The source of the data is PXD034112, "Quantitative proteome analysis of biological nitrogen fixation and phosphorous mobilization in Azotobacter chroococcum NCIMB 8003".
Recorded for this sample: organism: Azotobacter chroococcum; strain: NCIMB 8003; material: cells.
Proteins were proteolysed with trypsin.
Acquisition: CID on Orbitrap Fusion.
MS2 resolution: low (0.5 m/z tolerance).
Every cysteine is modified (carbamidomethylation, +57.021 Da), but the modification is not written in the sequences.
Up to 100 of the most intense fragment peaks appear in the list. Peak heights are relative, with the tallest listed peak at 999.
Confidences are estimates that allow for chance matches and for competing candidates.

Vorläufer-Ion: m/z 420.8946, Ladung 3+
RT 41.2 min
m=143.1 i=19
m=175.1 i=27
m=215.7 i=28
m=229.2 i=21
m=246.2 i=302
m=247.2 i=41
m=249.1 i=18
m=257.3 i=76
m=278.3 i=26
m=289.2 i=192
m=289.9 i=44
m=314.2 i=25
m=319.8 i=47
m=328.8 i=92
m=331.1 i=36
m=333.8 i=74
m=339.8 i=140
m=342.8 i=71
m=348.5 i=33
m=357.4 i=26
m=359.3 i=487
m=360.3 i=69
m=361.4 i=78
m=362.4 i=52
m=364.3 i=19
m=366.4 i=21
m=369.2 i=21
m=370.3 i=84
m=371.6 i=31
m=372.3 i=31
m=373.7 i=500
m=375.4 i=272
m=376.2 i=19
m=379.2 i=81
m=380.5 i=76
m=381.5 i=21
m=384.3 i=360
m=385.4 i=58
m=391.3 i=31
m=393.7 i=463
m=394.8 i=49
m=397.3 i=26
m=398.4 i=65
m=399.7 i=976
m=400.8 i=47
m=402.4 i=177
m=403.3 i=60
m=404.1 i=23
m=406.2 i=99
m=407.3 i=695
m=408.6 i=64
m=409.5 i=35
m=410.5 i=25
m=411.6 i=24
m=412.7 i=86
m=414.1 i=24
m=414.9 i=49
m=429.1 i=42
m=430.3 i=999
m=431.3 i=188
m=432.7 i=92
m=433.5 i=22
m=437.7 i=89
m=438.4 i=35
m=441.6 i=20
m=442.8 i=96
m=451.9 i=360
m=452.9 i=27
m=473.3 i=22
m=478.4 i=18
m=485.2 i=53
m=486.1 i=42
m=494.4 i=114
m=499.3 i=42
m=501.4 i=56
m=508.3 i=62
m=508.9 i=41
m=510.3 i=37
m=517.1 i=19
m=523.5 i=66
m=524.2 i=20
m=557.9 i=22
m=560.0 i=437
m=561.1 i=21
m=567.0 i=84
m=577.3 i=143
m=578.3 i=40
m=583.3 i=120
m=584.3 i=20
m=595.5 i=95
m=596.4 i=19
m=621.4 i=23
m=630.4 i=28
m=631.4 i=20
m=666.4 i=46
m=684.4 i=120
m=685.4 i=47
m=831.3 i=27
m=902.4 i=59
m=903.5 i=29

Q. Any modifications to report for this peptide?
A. Yes. Reportable: oxidation on M8.

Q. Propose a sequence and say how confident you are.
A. AGIHGFTM(ox)ALAR (0.99)

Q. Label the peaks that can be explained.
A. 175.1: y1 | 246.2: y2 | 289.2: y5^2+ | 339.8: y6^2+ | 359.3: y3 | 360.3: y3 13C | 379.2: b4 | 407.3: b8-H2O^2+ | 430.3: y4 | 431.3: y4 13C | 442.8: b9-H2O^2+ | 451.9: b9^2+ | 508.3: b10^2+ | 567.0: y10^2+ | 577.3: y5 | 578.3: y5 13C | 583.3: b6 | 584.3: b6 13C | 595.5: y11^2+ | 684.4: b7 | 685.4: b7 13C | 831.3: b8 | 902.4: b9 | 903.5: b9 13C

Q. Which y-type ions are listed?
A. y1, y2, y3, y4, y5, y6, y10 and y11.

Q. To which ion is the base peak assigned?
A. At m/z 430.3: y4, corresponding to the last 4 residues (ALAR), charge 1+.